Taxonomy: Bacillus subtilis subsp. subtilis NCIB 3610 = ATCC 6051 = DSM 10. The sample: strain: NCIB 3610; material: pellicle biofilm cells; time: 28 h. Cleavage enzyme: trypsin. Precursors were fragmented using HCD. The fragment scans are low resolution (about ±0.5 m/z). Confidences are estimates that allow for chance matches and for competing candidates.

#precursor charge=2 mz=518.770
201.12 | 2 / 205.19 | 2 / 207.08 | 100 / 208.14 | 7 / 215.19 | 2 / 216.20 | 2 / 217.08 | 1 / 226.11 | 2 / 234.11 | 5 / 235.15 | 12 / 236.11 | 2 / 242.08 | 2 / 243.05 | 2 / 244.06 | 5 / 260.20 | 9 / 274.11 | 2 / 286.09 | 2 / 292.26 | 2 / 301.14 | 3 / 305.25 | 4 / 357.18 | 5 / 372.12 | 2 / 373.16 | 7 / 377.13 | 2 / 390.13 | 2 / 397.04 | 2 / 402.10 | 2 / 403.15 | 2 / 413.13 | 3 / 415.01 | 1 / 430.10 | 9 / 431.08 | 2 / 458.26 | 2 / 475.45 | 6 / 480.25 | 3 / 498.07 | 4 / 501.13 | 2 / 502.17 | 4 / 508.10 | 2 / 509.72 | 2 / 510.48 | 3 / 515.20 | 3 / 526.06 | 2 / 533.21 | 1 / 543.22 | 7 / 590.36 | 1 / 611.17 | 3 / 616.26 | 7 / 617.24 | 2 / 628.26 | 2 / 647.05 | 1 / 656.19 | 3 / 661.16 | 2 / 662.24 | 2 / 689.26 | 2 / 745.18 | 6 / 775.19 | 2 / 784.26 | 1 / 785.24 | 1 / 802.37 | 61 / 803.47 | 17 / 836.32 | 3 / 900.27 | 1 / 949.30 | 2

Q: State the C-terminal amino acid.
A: Lysine (K)

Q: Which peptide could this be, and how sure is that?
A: SFGENEILK
Estimated probability: 99%

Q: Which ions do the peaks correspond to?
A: 260.20 is y2+ +LK | 373.16 is y3+ +I | 502.17 is y4+ +E | 616.26 is y5+ +N | 745.18 is y6+ +E | 802.37 is y7+ +G | 235.15 is b2+ +SF | 207.08 is a2+ | 509.72 is p-H2O++ | 617.24 is y5+ isotope | 803.47 is y7+ isotope

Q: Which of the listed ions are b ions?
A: b2.